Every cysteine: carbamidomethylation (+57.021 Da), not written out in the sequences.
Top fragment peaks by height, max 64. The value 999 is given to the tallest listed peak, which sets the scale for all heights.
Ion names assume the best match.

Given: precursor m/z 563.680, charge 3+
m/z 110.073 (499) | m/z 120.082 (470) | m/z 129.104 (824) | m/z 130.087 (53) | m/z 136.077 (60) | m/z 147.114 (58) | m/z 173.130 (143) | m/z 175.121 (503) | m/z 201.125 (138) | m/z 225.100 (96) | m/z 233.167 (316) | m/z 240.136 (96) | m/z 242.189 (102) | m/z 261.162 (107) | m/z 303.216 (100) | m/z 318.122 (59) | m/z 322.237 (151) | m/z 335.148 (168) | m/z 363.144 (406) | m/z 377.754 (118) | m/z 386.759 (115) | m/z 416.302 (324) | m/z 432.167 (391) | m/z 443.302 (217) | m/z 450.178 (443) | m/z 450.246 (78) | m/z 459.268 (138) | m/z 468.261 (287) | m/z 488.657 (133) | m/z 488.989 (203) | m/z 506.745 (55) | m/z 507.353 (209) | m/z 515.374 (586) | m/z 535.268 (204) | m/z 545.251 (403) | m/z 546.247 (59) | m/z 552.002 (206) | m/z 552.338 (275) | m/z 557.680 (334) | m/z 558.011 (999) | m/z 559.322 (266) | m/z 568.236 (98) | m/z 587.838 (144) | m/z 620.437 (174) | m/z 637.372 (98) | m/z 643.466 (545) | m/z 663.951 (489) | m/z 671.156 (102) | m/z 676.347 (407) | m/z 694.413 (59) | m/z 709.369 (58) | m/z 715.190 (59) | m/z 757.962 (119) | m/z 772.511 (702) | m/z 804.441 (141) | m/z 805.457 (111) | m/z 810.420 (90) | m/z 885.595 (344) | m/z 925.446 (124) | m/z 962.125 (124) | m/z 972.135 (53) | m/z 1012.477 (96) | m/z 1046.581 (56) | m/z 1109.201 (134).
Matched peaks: imm(H) = 110.07; int(SI-CO) = 173.13; y1 = 175.12; int(SI) = 201.13; int(HS) = 225.10; int(LK) = 242.19; y2 = 303.22; y5^2 = 322.24; a3 = 335.15; b3 = 363.14; y6-H2O^2 = 377.75; y6^2 = 386.76; y3 = 416.30; b4-H2O = 432.17; y7^2 = 443.30; b4 = 450.18; b8^2 = 459.27; y12^3 = 488.66; y12^3 iso1 = 488.99; y8^2 = 507.35; y4 = 515.37; b5-H2O = 545.25; precursor-H2O^3 = 557.68; precursor-NH3^3 = 558.01; b10^2 = 587.84; y10^2 = 620.44; b11^2 = 637.37; y5 = 643.47; y11^2 = 663.95; b6 = 676.35; b13^2 = 757.96; y6 = 772.51; b7 = 804.44; y7 = 885.60; b9 = 1046.58
Assignment: (pyro)-QNHSILKIEKVLKR [0.99]
Modifications: cyclisation to pyroglutamate on the N-terminus
Elemental formula: C76H133N23O20
Calculated mass: 1688.0097 Da
Bond coverage: 11 of 13
Source protein: BAG family molecular chaperone regulator 5 (BAG5, Q9UL15)
Neutral mass: 1688.018 Da

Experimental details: The sample was taken from Homo sapiens. The enzyme used for digestion was trypsin. Fragmentation method: HCD.